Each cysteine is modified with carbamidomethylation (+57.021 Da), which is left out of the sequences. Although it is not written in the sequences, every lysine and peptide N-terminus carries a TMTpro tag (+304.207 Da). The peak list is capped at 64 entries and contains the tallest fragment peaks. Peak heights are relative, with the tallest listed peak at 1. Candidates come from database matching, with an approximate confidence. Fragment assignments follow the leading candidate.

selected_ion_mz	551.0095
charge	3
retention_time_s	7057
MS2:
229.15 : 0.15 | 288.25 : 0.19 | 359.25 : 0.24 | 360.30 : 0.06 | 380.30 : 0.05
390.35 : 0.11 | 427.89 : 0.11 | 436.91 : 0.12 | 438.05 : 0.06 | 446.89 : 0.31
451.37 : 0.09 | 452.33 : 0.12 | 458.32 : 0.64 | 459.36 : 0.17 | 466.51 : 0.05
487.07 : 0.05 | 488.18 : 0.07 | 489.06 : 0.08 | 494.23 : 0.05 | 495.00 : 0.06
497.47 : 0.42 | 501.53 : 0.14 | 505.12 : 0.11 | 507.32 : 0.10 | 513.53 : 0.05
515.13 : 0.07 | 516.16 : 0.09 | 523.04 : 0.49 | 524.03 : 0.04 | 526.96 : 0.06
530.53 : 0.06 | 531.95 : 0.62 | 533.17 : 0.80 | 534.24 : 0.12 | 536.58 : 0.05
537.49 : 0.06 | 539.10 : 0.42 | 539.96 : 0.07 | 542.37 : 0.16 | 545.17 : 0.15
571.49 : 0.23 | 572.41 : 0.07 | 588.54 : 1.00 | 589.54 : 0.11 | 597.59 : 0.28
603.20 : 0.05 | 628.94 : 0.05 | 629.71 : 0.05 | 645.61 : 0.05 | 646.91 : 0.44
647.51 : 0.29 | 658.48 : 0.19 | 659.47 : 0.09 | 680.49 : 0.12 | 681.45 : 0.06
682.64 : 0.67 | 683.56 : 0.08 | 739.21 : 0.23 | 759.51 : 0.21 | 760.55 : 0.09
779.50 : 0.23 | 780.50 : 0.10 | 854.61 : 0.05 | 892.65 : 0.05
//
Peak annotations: {"288.25": "y2", "359.25": "y3", "360.30": "y3 M+1", "380.30": "y7²⁺", "390.35": "a1", "427.89": "y8-H2O²⁺", "436.91": "y8²⁺", "446.89": "b5²⁺", "458.32": "y4", "459.36": "y4 M+1", "497.47": "b6²⁺", "531.95": "b7-H2O²⁺", "545.17": "prec-H2O³⁺", "571.49": "y5", "572.41": "y5 M+1", "588.54": "b8-H2O²⁺", "597.59": "b8²⁺", "646.91": "b9²⁺", "658.48": "y6", "659.47": "y6 M+1", "680.49": "b3", "681.45": "b3 M+1", "682.64": "b10²⁺", "739.21": "b11²⁺", "759.51": "y7", "760.55": "y7 M+1", "779.50": "b4", "780.50": "b4 M+1", "854.61": "y8-H2O", "892.65": "b5"}
Rank 1: LDFVLTSLVALR
Confidence in the match: almost certain, 99%
Formula: C71[13C]7H132N16[15N]2O20; Calculated mass: 1650.0041 Da; Error: +1.6 ppm; Matched intensity: 63%; Cleavages seen: 9 of 11; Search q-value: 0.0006; From protein: Regulator of microtubule dynamics protein 3 (RMDN3, Q96TC7); Residues: 94-105; Organism: Homo sapiens; Order not fixed by the main ion series: L1-F3

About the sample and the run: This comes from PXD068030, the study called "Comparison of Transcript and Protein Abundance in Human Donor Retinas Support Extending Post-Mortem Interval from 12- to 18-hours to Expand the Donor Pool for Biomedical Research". The sample was taken from Homo sapiens. Sample conditions: material: retina (macular punch inferior to fovea); mixed in multiplex: post-mortem interval 12 h and 18 h, 7 donors; fraction: high pH fraction 50% acetonitrile. Digestion: trypsin. How were the spectra acquired? On Orbitrap Eclipse, using CID. Fragment m/z values are accurate only to about 0.5.